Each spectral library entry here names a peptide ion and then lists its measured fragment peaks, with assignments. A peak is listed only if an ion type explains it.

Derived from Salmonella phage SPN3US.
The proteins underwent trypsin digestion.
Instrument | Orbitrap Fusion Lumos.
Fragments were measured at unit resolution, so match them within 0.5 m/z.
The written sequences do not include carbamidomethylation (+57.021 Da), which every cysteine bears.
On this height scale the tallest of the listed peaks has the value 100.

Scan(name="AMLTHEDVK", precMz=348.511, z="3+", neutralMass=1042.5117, mz_array=[104.18,110.18,129.15,147.22,175.13,203.20,228.21,246.25,288.21,314.28,361.33,472.27,490.29,554.33,627.31,728.40], intensity_array=[23.81,44.56,76.63,88.56,100.00,11.82,13.56,88.88,11.91,18.77,11.44,8.64,22.74,7.93,26.85,24.52], label=["M immonium","H immonium","y1-H2O+","y1+","a2+","b2+","y2-H2O+","y2+","a3+","y5++","y3+","y4-H2O+","y4+","b5+","y5+","y6+"])
Estimated confidence: confident

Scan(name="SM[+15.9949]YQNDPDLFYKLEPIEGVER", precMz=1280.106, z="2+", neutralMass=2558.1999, mz_array=[175.12,235.06,304.18,398.25,460.22,526.30,589.26,755.24,799.39,928.40,929.52,1169.60,1170.65], intensity_array=[37.72,64.36,14.28,26.90,38.60,10.26,19.19,16.76,100.00,39.01,26.51,11.44,10.12], label=["y1+","b2+","y2+","b3+","y4+","b4+","y5+","b6+","y7+","y8+","y8+ 13C","y10+","y10+ 13C"])
Estimated confidence: confident

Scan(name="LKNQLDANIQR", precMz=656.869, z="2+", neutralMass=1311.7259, mz_array=[157.16,175.27,224.19,242.26,301.26,303.27,339.24,356.30,399.26,467.33,530.41,579.38,580.42,600.40,601.36,602.28,648.18,716.43,829.54,957.57,1054.61,1071.62,1072.63], intensity_array=[40.02,34.00,17.01,35.64,11.00,12.90,22.81,29.58,10.68,9.44,14.59,9.94,11.89,40.81,47.13,9.61,56.84,55.08,47.13,40.88,12.16,100.00,12.82], label=["y1-H2O+","y1+","b2-H2O+","b2+","y5++","y2+","b3-NH3+","b3+","y3-NH3+","b4-NH3+","y4+","b5-H2O+","b5-NH3+","y10++","y5+","y5+ 13C","prec-H2O++","y6+","y7+","y8+","y9-NH3+","y9+","y9+ 13C"])
Estimated confidence: confident

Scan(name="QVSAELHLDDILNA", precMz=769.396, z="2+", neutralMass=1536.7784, mz_array=[187.17,200.22,204.24,211.26,298.28,300.23,545.74,611.33,705.52], intensity_array=[66.46,100.00,78.46,56.53,52.18,46.77,95.79,38.94,50.11], label=["y2-NH3+","a2+","y2+","b2-NH3+","b3-NH3+","y3-NH3+","y5+ or b10-H2O++","b6-NH3+","y13++"])
Estimated confidence: confident

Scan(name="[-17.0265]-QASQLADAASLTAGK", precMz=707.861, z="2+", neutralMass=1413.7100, mz_array=[129.07,147.14,187.14,242.16,258.18,270.17,275.18,380.23,398.22,483.32,511.33,564.31,576.40,582.33,647.48,833.49,904.53,1017.51], intensity_array=[100.00,29.81,13.77,13.01,24.07,15.20,14.18,20.47,46.48,14.17,37.13,14.53,14.48,16.39,13.73,28.20,42.33,16.67], label=["y1-H2O+","y1+","y2-NH3+","a3+","y3-NH3+","b3+","y3+","b4-H2O+","b4+","a5+","b5+","b6-H2O+","y6+","b6+","y7+","y9+","y10+","y11+"])
Estimated confidence: confident